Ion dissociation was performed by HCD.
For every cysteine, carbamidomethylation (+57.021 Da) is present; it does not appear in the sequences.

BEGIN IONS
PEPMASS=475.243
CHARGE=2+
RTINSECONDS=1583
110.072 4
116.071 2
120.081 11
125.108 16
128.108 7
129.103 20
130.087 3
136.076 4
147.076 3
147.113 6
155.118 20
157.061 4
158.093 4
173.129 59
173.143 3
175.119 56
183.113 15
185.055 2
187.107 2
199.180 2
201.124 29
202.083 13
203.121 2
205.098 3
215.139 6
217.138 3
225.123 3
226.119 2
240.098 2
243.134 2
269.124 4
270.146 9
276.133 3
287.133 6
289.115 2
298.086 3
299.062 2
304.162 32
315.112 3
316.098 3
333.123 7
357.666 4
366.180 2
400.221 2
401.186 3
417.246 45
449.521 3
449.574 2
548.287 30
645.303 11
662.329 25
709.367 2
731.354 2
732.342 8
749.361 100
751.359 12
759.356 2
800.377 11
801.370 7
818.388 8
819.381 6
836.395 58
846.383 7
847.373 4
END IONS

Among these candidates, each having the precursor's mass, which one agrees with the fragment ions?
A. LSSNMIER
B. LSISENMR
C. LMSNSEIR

A (LSSNMIER). How many b and y ions match? 8 for A, 4 for B and 3 for C.

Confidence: very strong, 99%
Interpreted peaks:
ion	m/z
y(1)-NH3	158.093
a(2)	173.129
y(1)	175.119
b(2)-H2O	183.113
b(2)	201.124
SN internal	202.083
IE-CO internal	215.139
IE-H2O internal	225.123
IE internal	243.134
b(3)-H2O	270.146
y(2)-NH3	287.133
SSN internal	289.115
y(2)	304.162
SNM-H2O internal	315.112
SNM internal	333.123
y(6)-H2O++	366.180
y(3)-NH3	400.221
y(3)	417.246
y(4)	548.287
y(5)-NH3	645.303
y(5)	662.329
y(6)-H2O	731.354
y(6)-NH3	732.342
y(6)	749.361
y(7)-H2O	818.388
y(7)	836.395